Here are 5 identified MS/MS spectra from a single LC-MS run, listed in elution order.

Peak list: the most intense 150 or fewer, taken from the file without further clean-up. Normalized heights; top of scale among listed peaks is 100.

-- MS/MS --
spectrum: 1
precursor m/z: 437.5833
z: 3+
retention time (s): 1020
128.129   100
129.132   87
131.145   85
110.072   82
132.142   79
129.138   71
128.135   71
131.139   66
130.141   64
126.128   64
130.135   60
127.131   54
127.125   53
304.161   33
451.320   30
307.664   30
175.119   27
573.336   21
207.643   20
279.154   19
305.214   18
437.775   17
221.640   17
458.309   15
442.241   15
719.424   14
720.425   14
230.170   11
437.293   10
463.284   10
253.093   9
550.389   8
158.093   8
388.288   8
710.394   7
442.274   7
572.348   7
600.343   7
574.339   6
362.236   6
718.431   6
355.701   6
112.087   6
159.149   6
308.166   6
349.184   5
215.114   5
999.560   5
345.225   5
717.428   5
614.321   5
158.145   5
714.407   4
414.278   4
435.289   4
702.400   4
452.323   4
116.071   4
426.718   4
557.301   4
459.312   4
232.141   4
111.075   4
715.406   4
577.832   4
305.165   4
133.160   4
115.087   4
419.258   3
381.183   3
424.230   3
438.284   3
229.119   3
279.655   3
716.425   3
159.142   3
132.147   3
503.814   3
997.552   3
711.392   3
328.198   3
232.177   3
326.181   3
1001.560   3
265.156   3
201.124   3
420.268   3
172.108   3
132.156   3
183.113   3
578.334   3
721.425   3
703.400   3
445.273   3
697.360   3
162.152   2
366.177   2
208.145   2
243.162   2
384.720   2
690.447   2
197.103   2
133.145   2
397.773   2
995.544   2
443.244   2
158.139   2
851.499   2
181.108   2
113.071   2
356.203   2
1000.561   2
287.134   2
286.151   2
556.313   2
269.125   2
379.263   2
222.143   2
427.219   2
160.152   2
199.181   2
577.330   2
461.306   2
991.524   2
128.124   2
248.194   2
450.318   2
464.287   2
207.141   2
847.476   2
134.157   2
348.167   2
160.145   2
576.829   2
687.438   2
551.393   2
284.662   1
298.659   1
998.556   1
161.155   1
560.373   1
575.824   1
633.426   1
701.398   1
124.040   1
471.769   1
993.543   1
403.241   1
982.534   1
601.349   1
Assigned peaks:
- 175.119: y1 +R
- 232.141: y2 +G
- 345.225: y3 +I
- 458.309: y4 +I
- 573.336: y5 +D
- 710.394: y6 +H
- 355.701: y6^2
- 424.230: y7^2 +H
- 362.236: b1 +(+304.21)-G
- 463.284: b2 +T
- 600.343: b3 +H
- 426.718: b5^2 +HD
- 158.093: y1-NH3
- 215.114: y2-NH3
- 328.198: y3-NH3
- 556.313: y5-NH3
- 445.273: b2-H2O
- 435.289: a2
- 572.348: a3
- 366.177: HDI internal
- 110.072: imm(H)
- 112.087: imm(R-NH3)
- 305.214: intact tag
- 126.128: reporter ion
- 127.125: reporter ion
- 127.131: reporter ion
- 128.124: reporter ion
- 128.129: reporter ion
- 128.135: reporter ion
- 129.132: reporter ion
- 129.138: reporter ion
- 130.135: reporter ion
- 130.141: reporter ion
- 131.139: reporter ion
- 131.145: reporter ion
- 132.142: reporter ion
- 132.147: reporter ion
- 133.145: reporter ion
- 134.157: reporter ion
- 111.075: imm(H) isotope
- 356.203: y6^2 isotope
- 427.219: b5^2 isotope
- 459.312: y4 isotope
- 464.287: b2 isotope
- 574.339: y5 isotope
- 601.349: b3 isotope
- 711.392: y6 isotope
Peptide call: (+304.21)-GTHHDIIGR with an M+1 precursor - confident
Bond coverage: 8 of 8 | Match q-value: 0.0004 | Precursor neutral mass: 1309.728 Da (M+1 peak)

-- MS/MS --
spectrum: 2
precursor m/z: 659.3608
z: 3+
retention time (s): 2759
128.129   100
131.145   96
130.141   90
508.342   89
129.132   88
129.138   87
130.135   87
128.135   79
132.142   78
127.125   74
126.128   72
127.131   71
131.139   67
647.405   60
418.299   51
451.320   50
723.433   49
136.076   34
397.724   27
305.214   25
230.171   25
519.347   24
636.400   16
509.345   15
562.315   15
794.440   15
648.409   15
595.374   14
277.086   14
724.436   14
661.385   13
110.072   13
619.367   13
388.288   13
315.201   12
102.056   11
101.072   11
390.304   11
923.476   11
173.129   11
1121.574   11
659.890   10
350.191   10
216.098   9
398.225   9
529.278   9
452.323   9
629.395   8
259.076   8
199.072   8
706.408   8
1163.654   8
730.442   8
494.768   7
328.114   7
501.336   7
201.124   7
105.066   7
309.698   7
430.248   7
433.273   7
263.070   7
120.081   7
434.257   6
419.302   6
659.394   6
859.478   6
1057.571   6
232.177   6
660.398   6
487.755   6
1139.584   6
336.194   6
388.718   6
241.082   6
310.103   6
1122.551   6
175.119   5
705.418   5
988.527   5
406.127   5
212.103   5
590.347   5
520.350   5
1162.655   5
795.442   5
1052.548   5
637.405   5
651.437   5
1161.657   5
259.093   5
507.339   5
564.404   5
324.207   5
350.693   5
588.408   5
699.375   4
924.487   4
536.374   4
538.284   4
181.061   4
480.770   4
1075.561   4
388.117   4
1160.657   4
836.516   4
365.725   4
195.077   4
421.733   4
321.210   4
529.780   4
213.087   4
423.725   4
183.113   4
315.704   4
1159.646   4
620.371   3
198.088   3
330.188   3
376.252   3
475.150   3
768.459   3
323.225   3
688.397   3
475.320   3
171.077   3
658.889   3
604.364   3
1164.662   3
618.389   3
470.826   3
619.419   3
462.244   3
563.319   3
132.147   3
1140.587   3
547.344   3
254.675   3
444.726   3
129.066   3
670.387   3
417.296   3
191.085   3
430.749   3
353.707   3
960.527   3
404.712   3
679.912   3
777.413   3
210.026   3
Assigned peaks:
- 451.320: y1 +K(+304.21)
- 508.342: y2 +G
- 254.675: y2^2
- 636.400: y3 +Q
- 723.433: y4 +S
- 836.516: y5 +I
- 418.299: b1 +(+304.21)-I
- 519.347: b2 +T
- 647.405: b3 +Q
- 794.440: b4 +M(+15.99)
- 923.476: b5 +E
- 618.389: y3-H2O
- 705.418: y4-H2O
- 706.408: y4-NH3
- 353.707: y4-NH3^2
- 501.336: b2-H2O
- 629.395: b3-H2O
- 730.442: b4-CH4SO
- 777.413: b4-NH3
- 988.527: b6-CH4SO
- 1075.561: b7-CH4SO
- 390.304: a1
- 173.129: SI-CO internal
- 183.113: SI-H2O internal
- 198.088: SQ-H2O internal
- 201.124: SI internal
- 216.098: SQ internal
- 241.082: EE-H2O internal
- 259.076: M(+15.99)E-H2O internal
- 259.093: EE internal
- 277.086: M(+15.99)E internal
- 388.117: M(+15.99)EE-H2O internal
- 406.127: M(+15.99)EE internal
- 101.072: imm(Q)
- 102.056: imm(E)
- 305.214: intact tag
- 126.128: reporter ion
- 127.125: reporter ion
- 127.131: reporter ion
- 128.129: reporter ion
- 128.135: reporter ion
- 129.132: reporter ion
- 129.138: reporter ion
- 130.135: reporter ion
- 130.141: reporter ion
- 131.139: reporter ion
- 131.145: reporter ion
- 132.142: reporter ion
- 132.147: reporter ion
- 419.302: b1 isotope
- 452.323: y1 isotope
- 509.345: y2 isotope
- 520.350: b2 isotope
- 637.405: y3 isotope
- 648.409: b3 isotope
- 724.436: y4 isotope
- 795.442: b4 isotope
- 924.487: b5 isotope
Peptide call: (+304.21)-ITQM(+15.99)EESISQGK(+304.21) with an M+1 precursor - confident
Bond coverage: 10 of 11 | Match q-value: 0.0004 | Precursor neutral mass: 1975.061 Da (M+1 peak)

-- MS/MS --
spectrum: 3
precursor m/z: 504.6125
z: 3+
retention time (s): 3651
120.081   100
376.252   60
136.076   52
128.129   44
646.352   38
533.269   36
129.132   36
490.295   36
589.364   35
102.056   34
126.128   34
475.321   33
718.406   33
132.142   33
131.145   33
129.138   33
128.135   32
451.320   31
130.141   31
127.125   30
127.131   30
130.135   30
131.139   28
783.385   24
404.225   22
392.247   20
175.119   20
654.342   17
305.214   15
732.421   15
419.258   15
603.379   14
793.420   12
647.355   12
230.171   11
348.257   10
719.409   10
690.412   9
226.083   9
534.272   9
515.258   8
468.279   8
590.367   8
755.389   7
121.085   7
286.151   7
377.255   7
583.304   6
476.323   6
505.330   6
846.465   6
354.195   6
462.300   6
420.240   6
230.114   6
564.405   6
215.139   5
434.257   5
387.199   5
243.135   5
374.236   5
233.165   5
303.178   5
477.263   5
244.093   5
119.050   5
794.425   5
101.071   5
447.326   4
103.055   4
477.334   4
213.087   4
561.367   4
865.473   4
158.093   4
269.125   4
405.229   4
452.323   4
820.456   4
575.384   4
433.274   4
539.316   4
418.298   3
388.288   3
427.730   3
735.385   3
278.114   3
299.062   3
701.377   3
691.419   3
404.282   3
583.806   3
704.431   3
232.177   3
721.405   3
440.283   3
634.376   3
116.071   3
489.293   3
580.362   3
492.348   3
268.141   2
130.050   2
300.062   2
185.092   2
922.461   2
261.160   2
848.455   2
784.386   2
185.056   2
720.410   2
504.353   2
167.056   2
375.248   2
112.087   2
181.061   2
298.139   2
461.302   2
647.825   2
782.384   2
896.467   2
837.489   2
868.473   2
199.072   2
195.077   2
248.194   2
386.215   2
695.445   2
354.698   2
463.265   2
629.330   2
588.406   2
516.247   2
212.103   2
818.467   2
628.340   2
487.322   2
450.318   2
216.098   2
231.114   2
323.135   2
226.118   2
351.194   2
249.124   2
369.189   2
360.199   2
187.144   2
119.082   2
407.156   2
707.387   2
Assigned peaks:
- 175.119: y1 +R
- 303.178: y2 +Q
- 404.225: y3 +T
- 533.269: y4 +E
- 646.352: y5 +L
- 793.420: y6 +F
- 922.461: y7 +E
- 376.252: b1 +(+304.21)-A
- 475.321: b2 +V
- 589.364: b3 +N
- 718.406: b4 +E
- 865.473: b5 +F
- 158.093: y1-NH3
- 286.151: y2-NH3
- 386.215: y3-H2O
- 387.199: y3-NH3
- 515.258: y4-H2O
- 628.340: y5-H2O
- 629.330: y5-NH3
- 701.377: b4-NH3
- 848.455: b5-NH3
- 348.257: a1
- 447.326: a2
- 561.367: a3
- 690.412: a4
- 212.103: TQ-H2O internal
- 215.139: LE-CO internal
- 216.098: NE-CO internal
- 226.083: NE-H2O internal
- 230.114: TQ internal
- 233.165: FL-CO internal
- 243.135: LE internal
- 244.093: NE internal
- 261.160: FL internal
- 101.071: imm(Q)
- 102.056: imm(E)
- 112.087: imm(R-NH3)
- 120.081: imm(F)
- 305.214: intact tag
- 126.128: reporter ion
- 127.125: reporter ion
- 127.131: reporter ion
- 128.129: reporter ion
- 128.135: reporter ion
- 129.132: reporter ion
- 129.138: reporter ion
- 130.135: reporter ion
- 130.141: reporter ion
- 131.139: reporter ion
- 131.145: reporter ion
- 132.142: reporter ion
- 121.085: imm(F) isotope
- 377.255: b1 isotope
- 405.229: y3 isotope
- 476.323: b2 isotope
- 534.272: y4 isotope
- 590.367: b3 isotope
- 647.355: y5 isotope
- 691.419: a4 isotope
- 719.409: b4 isotope
- 720.410: b4 2nd isotope
- 794.425: y6 isotope
Peptide call: (+304.21)-AVNEFLETQR with an M+1 precursor - confident
Bond coverage: 9 of 9 | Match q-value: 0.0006 | Precursor neutral mass: 1510.816 Da (M+1 peak)

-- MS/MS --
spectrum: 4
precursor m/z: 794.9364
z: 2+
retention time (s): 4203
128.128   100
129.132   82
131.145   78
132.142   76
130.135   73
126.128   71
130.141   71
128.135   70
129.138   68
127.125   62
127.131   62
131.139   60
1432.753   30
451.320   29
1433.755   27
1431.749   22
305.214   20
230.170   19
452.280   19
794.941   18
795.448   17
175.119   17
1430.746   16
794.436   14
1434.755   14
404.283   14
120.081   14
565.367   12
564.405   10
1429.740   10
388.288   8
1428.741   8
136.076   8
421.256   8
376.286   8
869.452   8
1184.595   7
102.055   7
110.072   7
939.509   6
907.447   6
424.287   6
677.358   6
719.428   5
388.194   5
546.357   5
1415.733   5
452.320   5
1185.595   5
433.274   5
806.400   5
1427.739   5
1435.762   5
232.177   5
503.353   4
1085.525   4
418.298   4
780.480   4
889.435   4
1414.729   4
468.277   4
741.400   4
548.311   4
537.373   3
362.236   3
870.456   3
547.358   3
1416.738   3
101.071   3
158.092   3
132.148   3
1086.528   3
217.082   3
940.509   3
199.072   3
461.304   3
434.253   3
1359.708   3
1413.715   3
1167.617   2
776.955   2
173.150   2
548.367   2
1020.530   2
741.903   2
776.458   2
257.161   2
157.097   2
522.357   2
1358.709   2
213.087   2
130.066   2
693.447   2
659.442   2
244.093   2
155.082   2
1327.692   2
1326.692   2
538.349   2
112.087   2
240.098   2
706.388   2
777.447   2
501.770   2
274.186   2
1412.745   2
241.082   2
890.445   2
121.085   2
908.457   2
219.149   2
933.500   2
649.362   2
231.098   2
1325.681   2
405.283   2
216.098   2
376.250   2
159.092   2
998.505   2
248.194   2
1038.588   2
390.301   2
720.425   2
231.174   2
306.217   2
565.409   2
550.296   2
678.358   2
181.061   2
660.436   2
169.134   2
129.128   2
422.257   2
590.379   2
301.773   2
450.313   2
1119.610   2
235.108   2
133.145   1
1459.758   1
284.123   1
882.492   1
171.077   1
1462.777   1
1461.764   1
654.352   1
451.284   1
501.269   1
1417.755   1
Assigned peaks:
- 175.119: y1 +R
- 274.186: y2 +V
- 421.256: y3 +F
- 550.296: y4 +E
- 649.362: y5 +V
- 706.388: y6 +G
- 869.452: y7 +Y
- 998.505: y8 +E
- 1085.525: y9 +S
- 1184.595: y10 +V
- 404.283: b1 +(+304.21)-V
- 503.353: b2 +V
- 590.379: b3 +S
- 719.428: b4 +E
- 882.492: b5 +Y
- 939.509: b6 +G
- 1038.588: b7 +V
- 1167.617: b8 +E
- 158.092: y1-NH3
- 257.161: y2-NH3
- 376.286: a1
- 794.436: p^2
- 102.055: imm(E)
- 112.087: imm(R-NH3)
- 120.081: imm(F)
- 136.076: imm(Y)
- 305.214: intact tag
- 126.128: reporter ion
- 127.125: reporter ion
- 127.131: reporter ion
- 128.128: reporter ion
- 128.135: reporter ion
- 129.128: reporter ion
- 129.132: reporter ion
- 129.138: reporter ion
- 130.135: reporter ion
- 130.141: reporter ion
- 131.139: reporter ion
- 131.145: reporter ion
- 132.142: reporter ion
- 132.148: reporter ion
- 133.145: reporter ion
- 121.085: imm(F) isotope
- 306.217: intact tag isotope
- 405.283: b1 isotope
- 422.257: y3 isotope
- 720.425: b4 isotope
- 794.941: p^2 isotope
- 795.448: p^2 2nd isotope
- 870.456: y7 isotope
- 940.509: b6 isotope
- 1086.528: y9 isotope
- 1185.595: y10 isotope
Peptide call: (+304.21)-VVSEYGVEFVR with an M+1 precursor - confident
Bond coverage: 10 of 10 | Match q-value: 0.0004 | Precursor neutral mass: 1587.858 Da (M+1 peak)

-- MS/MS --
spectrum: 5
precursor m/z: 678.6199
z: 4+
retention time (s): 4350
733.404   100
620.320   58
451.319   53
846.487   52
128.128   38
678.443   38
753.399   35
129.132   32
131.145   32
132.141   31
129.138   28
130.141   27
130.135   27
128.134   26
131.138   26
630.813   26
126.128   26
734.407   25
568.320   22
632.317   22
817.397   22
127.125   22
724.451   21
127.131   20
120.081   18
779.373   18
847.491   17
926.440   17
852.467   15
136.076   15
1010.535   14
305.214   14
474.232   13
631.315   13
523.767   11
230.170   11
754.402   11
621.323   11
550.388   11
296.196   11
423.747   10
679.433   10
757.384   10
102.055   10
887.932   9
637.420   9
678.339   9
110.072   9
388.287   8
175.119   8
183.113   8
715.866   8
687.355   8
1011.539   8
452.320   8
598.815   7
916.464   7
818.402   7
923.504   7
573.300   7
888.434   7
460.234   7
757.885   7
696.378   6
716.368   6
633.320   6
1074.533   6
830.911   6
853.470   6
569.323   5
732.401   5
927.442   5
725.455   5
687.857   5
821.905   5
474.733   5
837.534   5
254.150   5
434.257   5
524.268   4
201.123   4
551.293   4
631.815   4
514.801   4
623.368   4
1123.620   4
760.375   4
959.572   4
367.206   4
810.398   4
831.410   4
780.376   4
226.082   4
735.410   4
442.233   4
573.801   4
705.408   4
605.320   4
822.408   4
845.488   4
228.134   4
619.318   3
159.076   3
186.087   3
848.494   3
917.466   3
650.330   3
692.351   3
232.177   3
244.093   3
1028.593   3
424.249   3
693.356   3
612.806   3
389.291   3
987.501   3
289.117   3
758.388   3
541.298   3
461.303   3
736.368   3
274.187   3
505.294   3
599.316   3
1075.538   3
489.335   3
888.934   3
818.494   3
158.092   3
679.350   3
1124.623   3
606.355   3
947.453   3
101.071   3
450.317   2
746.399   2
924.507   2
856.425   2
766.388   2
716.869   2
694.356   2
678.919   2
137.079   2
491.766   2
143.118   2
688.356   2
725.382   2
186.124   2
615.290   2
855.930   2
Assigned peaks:
- 451.319: y1 +K(+304.21)
- 550.388: y2 +V
- 637.420: y3 +S
- 724.451: y4 +S
- 837.534: y5 +I
- 810.398: b5
- 947.453: b6 +H
- 474.232: b6^2
- 523.767: b7^2 +V
- 573.300: b8^2 +V
- 630.813: b9^2 +D
- 687.355: b10^2 +L
- 715.866: b11^2 +G
- 766.388: b12^2 +T
- 830.911: b13^2 +E
- 887.932: b14^2 +N
- 746.399: b5-CH4SO
- 757.384: b12-H2O^2
- 821.905: b13-H2O^2
- 102.055: imm(E)
- 110.072: imm(H)
- 305.214: intact tag
- 126.128: reporter ion
- 127.125: reporter ion
- 127.131: reporter ion
- 128.128: reporter ion
- 128.134: reporter ion
- 129.132: reporter ion
- 129.138: reporter ion
- 130.135: reporter ion
- 130.141: reporter ion
- 131.138: reporter ion
- 131.145: reporter ion
- 132.141: reporter ion
- 452.320: y1 isotope
- 474.733: b6^2 isotope
- 524.268: b7^2 isotope
- 573.801: b8^2 isotope
- 631.315: b9^2 isotope
- 631.815: b9^2 2nd isotope
- 687.857: b10^2 isotope
- 688.356: b10^2 2nd isotope
- 716.368: b11^2 isotope
- 716.869: b11^2 2nd isotope
- 725.455: y4 isotope
- 757.885: b12-H2O^2 isotope
- 758.388: b12-H2O^2 2nd isotope
- 822.408: b13-H2O^2 isotope
- 831.410: b13^2 isotope
- 888.434: b14^2 isotope
- 888.934: b14^2 2nd isotope
Peptide call: (+304.21)-SM(+15.99)GVDHVVDLGTENVISSVK(+304.21) with an M+1 precursor - confident
Bond coverage: 15 of 19 | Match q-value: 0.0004 | Precursor neutral mass: 2710.450 Da (M+1 peak)

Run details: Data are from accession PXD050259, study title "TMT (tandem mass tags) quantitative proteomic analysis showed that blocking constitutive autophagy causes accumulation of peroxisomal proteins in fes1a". Material from Arabidopsis thaliana was analysed. Experimental condition: material: seedlings; medium: MS solid medium. Proteins were subjected to digestion with trypsin. The instrument was Q Exactive HF, and the fragmentation method was HCD.